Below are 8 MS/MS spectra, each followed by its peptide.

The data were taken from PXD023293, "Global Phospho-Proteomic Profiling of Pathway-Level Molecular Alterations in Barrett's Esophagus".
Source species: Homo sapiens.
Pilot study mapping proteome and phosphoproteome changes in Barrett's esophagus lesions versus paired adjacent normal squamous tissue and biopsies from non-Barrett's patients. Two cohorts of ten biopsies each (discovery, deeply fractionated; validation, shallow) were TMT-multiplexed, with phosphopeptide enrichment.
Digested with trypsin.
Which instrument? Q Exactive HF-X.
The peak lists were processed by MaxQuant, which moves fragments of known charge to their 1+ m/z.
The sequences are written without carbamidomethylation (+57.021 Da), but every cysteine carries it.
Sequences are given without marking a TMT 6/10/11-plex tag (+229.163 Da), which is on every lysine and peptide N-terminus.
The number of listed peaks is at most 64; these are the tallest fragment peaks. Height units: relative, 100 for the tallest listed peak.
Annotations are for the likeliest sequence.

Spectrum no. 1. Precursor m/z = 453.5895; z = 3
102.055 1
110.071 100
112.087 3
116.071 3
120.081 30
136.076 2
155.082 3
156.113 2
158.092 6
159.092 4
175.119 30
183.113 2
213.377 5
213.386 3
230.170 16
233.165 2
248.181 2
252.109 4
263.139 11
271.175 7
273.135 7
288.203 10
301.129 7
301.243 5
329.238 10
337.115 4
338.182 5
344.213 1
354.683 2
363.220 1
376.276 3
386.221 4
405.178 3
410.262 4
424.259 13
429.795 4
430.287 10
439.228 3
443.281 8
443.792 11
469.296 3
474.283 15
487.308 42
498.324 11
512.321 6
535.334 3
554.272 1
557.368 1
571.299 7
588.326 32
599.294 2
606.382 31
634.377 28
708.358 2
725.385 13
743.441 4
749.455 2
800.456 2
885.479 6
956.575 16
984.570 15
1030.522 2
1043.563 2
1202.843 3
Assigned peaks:
110.071: H immonium
112.087: R-NH3 immonium
120.081: F immonium
158.092: y1-NH3+
159.092: W immonium
175.119: y1+
230.170: tag ion
252.109: int(HN)
271.175: y2-NH3+
273.135: int(NW-CO)
288.203: y2+
301.129: int(NW)
301.243: a1+
329.238: b1+
354.683: y5-NH3++
386.221: b5++
430.287: b2+
469.296: b3-H2O+
474.283: y3+
487.308: b3+
571.299: y4-NH3+
588.326: y4+
606.382: a4+
634.377: b4+
708.358: y5-NH3+
725.385: y5+
885.479: b6+
1030.522: y8+
Sequence: VTGFHNWIR
Match confidence: confident, 99%
PTMs: only the fixed ones; Formula: C61[13C]4H96N17[15N]O14; Protein match: Uridylate-specific endoribonuclease (ENDOU, P21128); Location: 296-304; Organism: Homo sapiens; Measured neutral mass: 1357.747 Da

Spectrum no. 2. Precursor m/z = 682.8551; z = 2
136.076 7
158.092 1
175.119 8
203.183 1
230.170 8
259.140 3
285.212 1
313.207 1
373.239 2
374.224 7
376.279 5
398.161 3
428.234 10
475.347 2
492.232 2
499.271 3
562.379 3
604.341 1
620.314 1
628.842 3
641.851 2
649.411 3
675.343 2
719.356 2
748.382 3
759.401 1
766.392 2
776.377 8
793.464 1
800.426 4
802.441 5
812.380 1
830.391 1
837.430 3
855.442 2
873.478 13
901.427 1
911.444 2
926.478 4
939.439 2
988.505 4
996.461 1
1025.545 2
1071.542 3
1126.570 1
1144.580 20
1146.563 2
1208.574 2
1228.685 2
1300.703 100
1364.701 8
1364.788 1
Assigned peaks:
158.092: y1-NH3+
175.119: y1+
230.170: tag ion
259.140: y2-NH3+
428.234: y9-H2O++
492.232: b2+
499.271: b3-CH4SO+
604.341: y6+
802.441: y8+
830.391: b6-H2O+
855.442: b7-CH4SO+
873.478: y9+
901.427: b7-H2O+
926.478: b8-CH4SO+
988.505: y10+
1025.545: b9-CH4SO+
1071.542: b9-H2O+
1364.701: precursor+
Sequence: M[Oxidation]DAPTSAAVTR
Match confidence: confident, 99%
PTMs: oxidation on M1; Formula: C53[13C]4H98N15[15N]O20S; Measured neutral mass: 1363.696 Da

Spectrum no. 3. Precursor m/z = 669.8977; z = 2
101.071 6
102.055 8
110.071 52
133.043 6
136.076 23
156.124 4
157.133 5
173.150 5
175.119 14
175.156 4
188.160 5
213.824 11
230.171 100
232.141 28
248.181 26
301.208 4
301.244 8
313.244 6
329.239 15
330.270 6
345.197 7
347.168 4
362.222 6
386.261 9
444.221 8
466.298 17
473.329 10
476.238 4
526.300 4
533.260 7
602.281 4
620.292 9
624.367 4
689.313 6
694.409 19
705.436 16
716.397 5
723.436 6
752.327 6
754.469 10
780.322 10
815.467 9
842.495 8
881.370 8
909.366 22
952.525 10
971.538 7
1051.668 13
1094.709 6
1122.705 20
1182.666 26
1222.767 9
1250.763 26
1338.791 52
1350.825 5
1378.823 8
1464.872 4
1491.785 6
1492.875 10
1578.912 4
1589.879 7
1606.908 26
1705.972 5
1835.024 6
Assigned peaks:
110.071: H immonium
133.043: C(cam) immonium
175.119: y1+
230.171: tag ion
301.208: b1+
526.300: b8++
716.397: b5+
815.467: b6+
952.525: b7+
1338.791: precursor+
Sequence: AALCAVHVIR
Match confidence: fairly confident, 90%
PTMs: only the fixed ones; Formula: C56[13C]4H104N17[15N]O14S; Protein match: AP-1 complex subunit gamma-1 (AP1G1, O43747); Location: 157-166; Organism: Homo sapiens; Measured neutral mass: 1337.781 Da

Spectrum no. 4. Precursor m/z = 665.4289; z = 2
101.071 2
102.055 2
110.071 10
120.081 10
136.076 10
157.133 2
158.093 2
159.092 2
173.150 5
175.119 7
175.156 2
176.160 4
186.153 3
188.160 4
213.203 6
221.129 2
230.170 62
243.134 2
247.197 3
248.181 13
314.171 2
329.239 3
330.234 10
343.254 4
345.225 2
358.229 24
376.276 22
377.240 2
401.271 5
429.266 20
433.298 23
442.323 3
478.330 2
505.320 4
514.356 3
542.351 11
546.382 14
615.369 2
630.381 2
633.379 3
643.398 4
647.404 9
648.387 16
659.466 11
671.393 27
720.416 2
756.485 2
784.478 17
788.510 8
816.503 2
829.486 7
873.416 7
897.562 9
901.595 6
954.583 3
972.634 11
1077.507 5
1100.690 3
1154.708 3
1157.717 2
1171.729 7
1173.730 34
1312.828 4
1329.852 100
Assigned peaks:
101.071: Q immonium
102.055: E immonium
230.170: tag ion
314.171: int(ALE)
330.234: y4++
358.229: b1+
376.276: y1+
401.271: a2+
429.266: b2+
433.298: y2+
514.356: a3+
542.351: b3+
546.382: y3+
643.398: a4+
659.466: y4+
671.393: b4+
756.485: a5+
784.478: b5+
788.510: y5+
897.562: b6+
901.595: y6+
954.583: b7+
972.634: y7+
1329.852: precursor+
Sequence: QALELLGK
Match confidence: confident, 99%
PTMs: only the fixed ones; Formula: C55[13C]8H110N12[15N]2O16; Protein match: Phosphatidylinositol 3-kinase catalytic subunit type 3 (PIK3C3, Q8NEB9); Location: 347-354; Organism: Homo sapiens; Measured neutral mass: 1328.843 Da

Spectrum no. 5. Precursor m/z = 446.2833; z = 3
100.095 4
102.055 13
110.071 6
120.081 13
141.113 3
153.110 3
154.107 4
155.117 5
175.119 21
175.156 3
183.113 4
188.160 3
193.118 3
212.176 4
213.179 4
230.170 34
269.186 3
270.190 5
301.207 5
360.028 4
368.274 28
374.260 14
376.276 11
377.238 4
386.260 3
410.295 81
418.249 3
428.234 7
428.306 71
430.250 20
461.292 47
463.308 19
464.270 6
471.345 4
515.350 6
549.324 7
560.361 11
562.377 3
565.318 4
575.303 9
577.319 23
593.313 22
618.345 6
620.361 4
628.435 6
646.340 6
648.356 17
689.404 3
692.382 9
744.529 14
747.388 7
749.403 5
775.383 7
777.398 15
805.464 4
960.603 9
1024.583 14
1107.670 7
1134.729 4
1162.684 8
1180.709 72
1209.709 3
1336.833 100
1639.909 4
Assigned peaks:
102.055: E immonium
120.081: F immonium
175.119: y1+
230.170: tag ion
377.238: b1+
464.270: b2+
515.350: y2-NH3+
565.318: a3+
575.303: b3-H2O+
593.313: b3+
628.435: y3-NH3+
692.382: b4+
744.529: y4+
805.464: b5+
960.603: y6+
1336.833: precursor+
Sequence: FSEVLKR
Match confidence: fairly confident, 90%
PTMs: only the fixed ones; Formula: C56[13C]8H107N13[15N]2O15; Protein match: Creatine kinase B-type (CKB, P12277); Location: 308-314; Organism: Homo sapiens; Measured neutral mass: 1335.828 Da

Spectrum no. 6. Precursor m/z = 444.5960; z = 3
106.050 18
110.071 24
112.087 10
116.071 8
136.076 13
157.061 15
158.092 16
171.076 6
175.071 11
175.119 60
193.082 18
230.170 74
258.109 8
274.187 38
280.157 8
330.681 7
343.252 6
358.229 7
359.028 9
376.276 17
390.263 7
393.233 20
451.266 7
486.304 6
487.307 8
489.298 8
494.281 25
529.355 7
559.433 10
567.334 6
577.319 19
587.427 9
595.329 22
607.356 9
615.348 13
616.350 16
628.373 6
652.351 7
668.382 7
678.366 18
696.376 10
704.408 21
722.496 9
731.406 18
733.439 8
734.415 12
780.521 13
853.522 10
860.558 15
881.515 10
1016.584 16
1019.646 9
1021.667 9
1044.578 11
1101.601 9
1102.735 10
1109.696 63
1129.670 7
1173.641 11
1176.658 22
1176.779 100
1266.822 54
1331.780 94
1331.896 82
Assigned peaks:
112.087: R-NH3 immonium
136.076: Y immonium
158.092: y1-NH3+
175.119: y1+
230.170: tag ion
358.229: b1+
451.266: y3+
607.356: y5+
628.373: b3+
704.408: y6+
853.522: a6+
881.515: b6+
1016.584: a7+
1044.578: b7+
1331.780: precursor+
Sequence: QNRPGVYIR
Match confidence: fairly confident, 90%
PTMs: only the fixed ones; Formula: C56[13C]4H99N18[15N]O15; Protein match: Serine protease 27 (PRSS27, Q9BQR3); Location: 256-264; Organism: Homo sapiens; Measured neutral mass: 1330.766 Da

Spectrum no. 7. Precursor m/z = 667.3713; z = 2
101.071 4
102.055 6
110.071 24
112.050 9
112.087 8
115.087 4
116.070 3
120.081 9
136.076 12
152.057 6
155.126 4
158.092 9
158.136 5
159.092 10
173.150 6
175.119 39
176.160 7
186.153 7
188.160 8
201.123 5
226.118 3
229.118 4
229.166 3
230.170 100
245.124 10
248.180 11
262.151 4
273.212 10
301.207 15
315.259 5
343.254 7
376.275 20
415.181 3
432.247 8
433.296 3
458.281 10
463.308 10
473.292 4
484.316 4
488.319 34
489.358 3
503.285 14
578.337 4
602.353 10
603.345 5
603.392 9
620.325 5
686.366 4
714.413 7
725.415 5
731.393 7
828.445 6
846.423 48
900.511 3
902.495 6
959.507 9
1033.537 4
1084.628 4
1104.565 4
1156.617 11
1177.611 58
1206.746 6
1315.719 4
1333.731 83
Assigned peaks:
102.055: E immonium
112.087: R-NH3 immonium
158.092: y1-NH3+
175.119: y1+
230.170: tag ion
245.124: y2-NH3+
262.151: y2+
273.212: a1+
301.207: b1+
415.181: int(AVED)
432.247: b2+
488.319: y4+
503.285: b3+
602.353: b4+
603.345: y5+
731.393: b5+
846.423: b6+
902.495: y8+
959.507: b7+
1033.537: y9+
1333.731: precursor+
Sequence: AMAVEDIISR
Match confidence: confident, 99%
PTMs: only the fixed ones; Formula: C54[13C]4H101N14[15N]O18S; Protein match: Complement component C8 alpha chain (C8A, P07357); Location: 413-422; Organism: Homo sapiens; Measured neutral mass: 1332.728 Da

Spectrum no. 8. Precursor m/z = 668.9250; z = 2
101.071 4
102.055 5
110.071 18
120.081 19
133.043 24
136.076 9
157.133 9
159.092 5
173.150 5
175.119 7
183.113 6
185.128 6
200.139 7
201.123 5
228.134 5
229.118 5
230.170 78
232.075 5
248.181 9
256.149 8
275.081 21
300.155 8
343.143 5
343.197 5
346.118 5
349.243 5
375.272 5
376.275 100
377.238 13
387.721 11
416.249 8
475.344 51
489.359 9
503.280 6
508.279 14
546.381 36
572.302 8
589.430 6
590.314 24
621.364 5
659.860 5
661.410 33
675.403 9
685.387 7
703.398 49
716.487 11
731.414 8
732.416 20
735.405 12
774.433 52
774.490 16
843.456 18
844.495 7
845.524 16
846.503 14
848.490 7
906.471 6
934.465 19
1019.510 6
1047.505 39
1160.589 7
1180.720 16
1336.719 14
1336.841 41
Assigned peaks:
120.081: F immonium
230.170: tag ion
349.243: a1+
376.275: y1+
377.238: b1+
489.359: y2+
508.279: b2+
621.364: b3+
716.487: y4+
735.405: b4+
848.490: b5+
1336.841: precursor+
Sequence: FMINLLK
Match confidence: confident, 99%
PTMs: only the fixed ones; Formula: C58[13C]8H111N11[15N]2O13S; Protein match: Protein VAC14 homolog (VAC14, Q08AM6); Location: 530-536; Organism: Homo sapiens; Measured neutral mass: 1335.835 Da